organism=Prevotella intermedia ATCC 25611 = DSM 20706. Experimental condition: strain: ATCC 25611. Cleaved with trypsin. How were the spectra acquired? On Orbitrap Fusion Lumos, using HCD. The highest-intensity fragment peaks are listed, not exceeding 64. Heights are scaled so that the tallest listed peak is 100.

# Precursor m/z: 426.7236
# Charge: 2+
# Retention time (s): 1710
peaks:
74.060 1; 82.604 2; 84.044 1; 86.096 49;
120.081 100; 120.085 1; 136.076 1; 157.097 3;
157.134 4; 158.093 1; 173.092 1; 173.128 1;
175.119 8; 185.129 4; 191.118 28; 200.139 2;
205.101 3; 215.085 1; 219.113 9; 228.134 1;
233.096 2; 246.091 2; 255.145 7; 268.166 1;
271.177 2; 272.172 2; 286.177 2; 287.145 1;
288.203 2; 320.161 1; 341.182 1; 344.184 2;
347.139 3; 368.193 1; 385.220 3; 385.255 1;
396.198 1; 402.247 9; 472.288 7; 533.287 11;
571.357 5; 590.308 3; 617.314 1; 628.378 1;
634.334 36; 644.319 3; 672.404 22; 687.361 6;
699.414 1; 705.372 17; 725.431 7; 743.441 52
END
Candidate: FATMNIR (confidence 99%)
Modified residues: none
Molecular formula: C37H61N11O10S
Mass error: +0.3 ppm
Intensity explained: 69%
Bonds covered: 6 of 6
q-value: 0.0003
Protein: Pyridoxal 5'-phosphate synthase subunit PdxT (pdxT, A0A0S3UJW0)
Order not shown by the fragments: none
Fragment assignments: 120.081 (immonium F), 86.096 (immonium L/I), 634.334 (y5), 191.118 (a2), 705.372 (y6), 533.287 (y4), 219.113 (b2), 402.247 (y3), 175.119 (y1), 687.361 (y6-H2O), 385.220 (y3-NH3), 347.139 (internal TMN), 205.101 (internal TM-CO), 344.184 (y6-H2O++), 288.203 (y2), 200.139 (internal NI-CO), 233.096 (internal TM), 271.177 (y2-NH3), 246.091 (internal MN), 228.134 (internal NI), 320.161 (b3), 74.060 (immonium T), 158.093 (y1-NH3), 173.092 (internal AT), 617.314 (y5-NH3), 215.085 (internal TM-H2O)